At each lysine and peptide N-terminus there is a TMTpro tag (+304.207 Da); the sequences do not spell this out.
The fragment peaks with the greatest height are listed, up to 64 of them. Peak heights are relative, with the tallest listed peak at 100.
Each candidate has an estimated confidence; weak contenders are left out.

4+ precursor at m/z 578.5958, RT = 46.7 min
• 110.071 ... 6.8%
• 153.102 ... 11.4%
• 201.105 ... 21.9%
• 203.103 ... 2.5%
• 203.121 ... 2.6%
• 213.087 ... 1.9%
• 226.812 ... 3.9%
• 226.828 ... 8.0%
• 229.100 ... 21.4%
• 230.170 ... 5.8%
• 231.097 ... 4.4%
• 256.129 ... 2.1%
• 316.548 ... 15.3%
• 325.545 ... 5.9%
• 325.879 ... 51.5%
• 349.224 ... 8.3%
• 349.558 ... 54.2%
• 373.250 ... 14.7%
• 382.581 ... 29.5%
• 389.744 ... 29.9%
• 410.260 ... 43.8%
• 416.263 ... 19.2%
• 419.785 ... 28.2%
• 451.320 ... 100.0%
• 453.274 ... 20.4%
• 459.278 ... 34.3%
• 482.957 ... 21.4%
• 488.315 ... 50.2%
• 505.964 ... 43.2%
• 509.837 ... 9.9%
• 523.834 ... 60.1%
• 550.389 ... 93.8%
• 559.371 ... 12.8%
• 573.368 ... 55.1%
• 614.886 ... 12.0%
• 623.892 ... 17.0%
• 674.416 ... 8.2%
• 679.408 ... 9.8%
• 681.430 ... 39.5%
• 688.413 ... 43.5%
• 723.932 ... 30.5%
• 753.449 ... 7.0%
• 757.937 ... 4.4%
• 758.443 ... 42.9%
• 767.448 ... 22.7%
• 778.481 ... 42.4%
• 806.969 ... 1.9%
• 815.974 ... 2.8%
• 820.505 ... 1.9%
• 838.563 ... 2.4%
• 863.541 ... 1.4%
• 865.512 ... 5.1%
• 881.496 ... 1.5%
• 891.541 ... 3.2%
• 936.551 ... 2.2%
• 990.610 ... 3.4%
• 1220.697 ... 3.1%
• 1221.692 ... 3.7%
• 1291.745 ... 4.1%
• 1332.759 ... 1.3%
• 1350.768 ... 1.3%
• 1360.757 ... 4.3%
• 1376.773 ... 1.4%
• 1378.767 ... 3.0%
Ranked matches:
1. TKHAVTEASPMVK (prob. 99%)
Mods: only the fixed ones
Mass error: -0.4 ppm
Bond coverage: 11 of 12
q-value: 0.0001
Residues whose order the peaks leave open: T1-K2
Labelled peaks: 451.320 is y1, 550.389 is y2, 523.834 is b4++, 573.368 is b5++, 349.558 is b4+++, 325.879 is b3+++, 488.315 is b3++, 688.413 is b7++, 758.443 is b9-H2O++, 778.481 is y4, 681.430 is y3, 459.278 is b7+++, 723.932 is b8++, 389.744 is y4++, 382.581 is b5+++, 419.785 is b2++, 767.448 is b9++, 201.105 is int(PM-CO), 482.957 is b8+++, 229.100 is int(PM), 416.263 is b6+++, 623.892 is b6++, 614.886 is b6-H2O++, 679.408 is b7-H2O++, 110.071 is H immonium, 865.512 is y5, 231.097 is int(TE), 815.974 is b10++, 203.103 is int(TE-CO), 838.563 is b2, 936.551 is y6, 256.129 is int(ASP), 213.087 is int(TE-H2O), 806.969 is b10-H2O++, 881.496 is b11++

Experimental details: For digestion, trypsin was used. Instrument: Orbitrap Fusion Lumos.